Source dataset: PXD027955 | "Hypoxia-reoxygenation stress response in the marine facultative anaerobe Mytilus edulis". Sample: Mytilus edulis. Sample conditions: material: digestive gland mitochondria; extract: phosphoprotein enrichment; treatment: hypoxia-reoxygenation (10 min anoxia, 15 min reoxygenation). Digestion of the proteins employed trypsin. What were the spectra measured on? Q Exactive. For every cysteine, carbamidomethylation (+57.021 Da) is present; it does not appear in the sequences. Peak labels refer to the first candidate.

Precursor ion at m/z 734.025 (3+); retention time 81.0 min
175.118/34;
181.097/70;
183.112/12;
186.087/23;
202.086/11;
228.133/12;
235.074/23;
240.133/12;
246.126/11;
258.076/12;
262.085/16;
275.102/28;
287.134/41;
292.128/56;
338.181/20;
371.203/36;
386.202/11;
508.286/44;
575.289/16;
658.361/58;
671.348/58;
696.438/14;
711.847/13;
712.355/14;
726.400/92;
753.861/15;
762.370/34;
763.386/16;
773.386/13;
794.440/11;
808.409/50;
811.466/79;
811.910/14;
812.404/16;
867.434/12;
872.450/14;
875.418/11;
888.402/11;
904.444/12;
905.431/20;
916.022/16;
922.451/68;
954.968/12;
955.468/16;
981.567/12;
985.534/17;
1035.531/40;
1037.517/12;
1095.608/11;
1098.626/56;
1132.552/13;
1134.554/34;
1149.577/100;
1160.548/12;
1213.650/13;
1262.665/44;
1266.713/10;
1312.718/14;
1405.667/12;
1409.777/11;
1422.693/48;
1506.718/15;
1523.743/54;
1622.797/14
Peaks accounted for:
y1	175.118
y2	338.181
y4	508.286
y5	671.348
y6	808.409
y7	922.451
y8	1035.531
y9	1149.577
y9^2+	575.289
y10	1262.665
y11	1422.693
y11^2+	711.847
y12	1523.743
y12^2+	762.370
y13	1622.797
y13^2+	811.910
y15^2+	904.444
y16^2+	954.968
b2	292.128
y7-NH3	905.431
y9-NH3	1132.552
y11-NH3	1405.667
y12-NH3	1506.718
y12-NH3^2+	753.861
y14-NH3^2+	867.434
b2-NH3	275.102
internal-GQ	186.087
internal-QV	228.133
internal-TC	262.085
internal-QTG	287.134
internal-TGQV	386.202
y11^2+ M+1	712.355
y16^2+ M+1	955.468
Putative peptide: YQTGQVTCINLNHYGIYR (prob. 99%)
Elemental formula: C97H146N28O29S
Monoisotopic mass: 2199.0531 Da
Matched intensity: 57%
Backbone bonds with an ion: 14 of 17
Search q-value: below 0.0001
Species: Mytilus edulis
Stretches of unproven order: Y1-Q2, G4-Q5, G15-I16
Further peaks fit a co-eluting peptide: RVDILVDVANQAR (2+), giving b3 371.203, y6 658.361, b6 696.438, y7 773.386, b7 811.466, y8 872.450, b9 981.567, y9 985.534, b10 1095.608, y10 1098.626, y11 1213.650, y12 1312.718